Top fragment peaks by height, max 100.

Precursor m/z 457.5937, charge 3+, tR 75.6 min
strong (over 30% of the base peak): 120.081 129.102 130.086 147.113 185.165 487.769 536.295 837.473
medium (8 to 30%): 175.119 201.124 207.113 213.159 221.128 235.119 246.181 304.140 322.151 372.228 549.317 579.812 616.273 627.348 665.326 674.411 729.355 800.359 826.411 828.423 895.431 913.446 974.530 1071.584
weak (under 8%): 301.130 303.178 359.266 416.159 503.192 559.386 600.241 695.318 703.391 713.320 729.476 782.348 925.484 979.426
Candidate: VISPHYDSLLVK
Posterior probability: 0.99
Modified residues: none
Precursor mass error: -0.9 ppm
Intensity explained: 68%
Bonds covered: 9 of 11
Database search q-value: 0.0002
Protein: Pyruvate carboxylase, mitochondrial (PC, P11498)
Taxon: Homo sapiens
Specificity: one end was not made by the enzyme
Residues whose order the peaks leave open: V1-I2, S8-L9
Identified fragments:
  147.11 y_1
  246.18 y_2
  359.27 y_3
  559.39 y_5
  674.41 y_6
  837.47 y_7
  974.53 y_8
  487.77 y_8 2+
  1071.58 y_9
  536.30 y_9 2+
  579.81 y_10 2+
  213.16 b_2
  129.10 y_1-H2O
  130.09 y_1-NH3
  627.35 y_11-H2O 2+
  185.17 a_2
  201.12 internal-IS
  235.12 internal-PH
  301.13 internal-HY
  304.14 internal-SPH-H2O
  322.15 internal-SPH
  416.16 internal-HYD
  503.19 internal-HYDS
  600.24 internal-PHYDS

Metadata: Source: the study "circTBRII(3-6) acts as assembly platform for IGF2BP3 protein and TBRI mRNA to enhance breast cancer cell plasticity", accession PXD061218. Sample from Homo sapiens. Proteins were digested with trypsin. The spectra come from Orbitrap Exploris 480, and fragmentation was by HCD.